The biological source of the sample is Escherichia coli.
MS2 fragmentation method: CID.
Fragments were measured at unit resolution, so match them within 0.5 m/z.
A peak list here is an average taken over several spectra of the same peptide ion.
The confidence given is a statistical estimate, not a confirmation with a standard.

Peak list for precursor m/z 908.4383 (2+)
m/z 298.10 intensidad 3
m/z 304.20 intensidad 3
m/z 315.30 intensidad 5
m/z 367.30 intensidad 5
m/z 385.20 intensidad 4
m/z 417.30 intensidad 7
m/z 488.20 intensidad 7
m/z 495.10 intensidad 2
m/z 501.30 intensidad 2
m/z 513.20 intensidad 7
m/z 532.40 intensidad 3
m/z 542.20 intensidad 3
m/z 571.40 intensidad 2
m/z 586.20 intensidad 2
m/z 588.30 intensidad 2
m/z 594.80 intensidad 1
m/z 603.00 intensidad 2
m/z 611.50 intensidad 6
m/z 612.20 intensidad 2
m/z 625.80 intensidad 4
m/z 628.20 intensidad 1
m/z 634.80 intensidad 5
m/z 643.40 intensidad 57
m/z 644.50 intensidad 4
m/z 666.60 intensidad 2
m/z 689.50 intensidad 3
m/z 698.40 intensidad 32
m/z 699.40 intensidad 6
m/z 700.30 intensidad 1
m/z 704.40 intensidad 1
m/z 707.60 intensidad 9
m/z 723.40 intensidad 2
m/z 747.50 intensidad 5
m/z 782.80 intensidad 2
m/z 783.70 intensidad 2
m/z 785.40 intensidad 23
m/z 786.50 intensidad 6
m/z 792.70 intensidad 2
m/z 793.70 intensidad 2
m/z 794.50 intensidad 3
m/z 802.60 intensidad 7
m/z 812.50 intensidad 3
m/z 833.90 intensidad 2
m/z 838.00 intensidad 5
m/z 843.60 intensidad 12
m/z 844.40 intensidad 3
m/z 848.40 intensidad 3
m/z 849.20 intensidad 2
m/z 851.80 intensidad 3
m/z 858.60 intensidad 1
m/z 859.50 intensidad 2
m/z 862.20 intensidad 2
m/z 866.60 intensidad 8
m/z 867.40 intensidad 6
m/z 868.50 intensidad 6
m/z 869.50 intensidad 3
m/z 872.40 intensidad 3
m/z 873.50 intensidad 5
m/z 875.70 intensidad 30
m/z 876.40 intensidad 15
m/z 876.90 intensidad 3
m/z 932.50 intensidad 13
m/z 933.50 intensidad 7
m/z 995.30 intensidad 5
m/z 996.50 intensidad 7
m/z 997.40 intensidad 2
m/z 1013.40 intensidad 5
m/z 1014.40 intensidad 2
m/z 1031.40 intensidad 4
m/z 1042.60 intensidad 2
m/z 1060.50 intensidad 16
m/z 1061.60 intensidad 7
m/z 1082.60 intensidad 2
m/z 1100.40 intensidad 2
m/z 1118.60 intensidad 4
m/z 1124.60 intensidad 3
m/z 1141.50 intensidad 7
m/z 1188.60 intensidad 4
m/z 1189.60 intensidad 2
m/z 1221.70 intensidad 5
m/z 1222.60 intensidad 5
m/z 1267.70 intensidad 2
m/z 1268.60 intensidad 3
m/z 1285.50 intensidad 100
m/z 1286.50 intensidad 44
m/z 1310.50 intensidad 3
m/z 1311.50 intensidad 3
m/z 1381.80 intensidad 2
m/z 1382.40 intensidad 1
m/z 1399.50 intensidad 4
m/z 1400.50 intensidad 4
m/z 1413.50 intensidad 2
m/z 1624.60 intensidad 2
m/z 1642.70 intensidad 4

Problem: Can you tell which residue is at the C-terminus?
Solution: It is arginine (R).

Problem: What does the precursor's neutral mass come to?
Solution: 1814.862 Da, i.e. (m/z − 1.00728) × 2.

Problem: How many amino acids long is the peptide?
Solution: The peptide has 15 residues.

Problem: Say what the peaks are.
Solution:
  304.20 y2
  417.30 y3
  488.20 y4
  698.40 y6
  785.40 y7
  932.50 y8
  1060.50 y9
  1188.60 y10
  1285.50 y11
  643.40 y11²⁺
  707.60 y12²⁺
  843.60 y14²⁺
  628.20 b5
  1031.40 b8
  1399.50 b12
  1268.60 y11-NH3
  385.20 b3-H2O
  513.20 b4-H2O
  1013.40 b8-H2O
  1100.40 b9-H2O
  1310.50 b11-H2O
  1624.60 b14-NH3
  699.40 y6 M+1
  786.50 y7 M+1
  933.50 y8 M+1
  1061.60 y9 M+1
  1189.60 y10 M+1
  1286.50 y11 M+1
  1400.50 b12 M+1

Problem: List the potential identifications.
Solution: ESWQPQQM(ox)SPLALER
Est. probability: 0.99

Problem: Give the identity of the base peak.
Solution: The peak at m/z 1285.50 comes from y11, that is, the last 11 residues (PQQMSPLALER), charge 1+.

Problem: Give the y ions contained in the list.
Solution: y2, y3, y4, y6, y7, y8, y9, y10, y11, y12 and y14.

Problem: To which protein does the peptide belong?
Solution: Formate-dependent phosphoribosylglycinamide formyltransferase (purT, P33221), residues 232 to 246.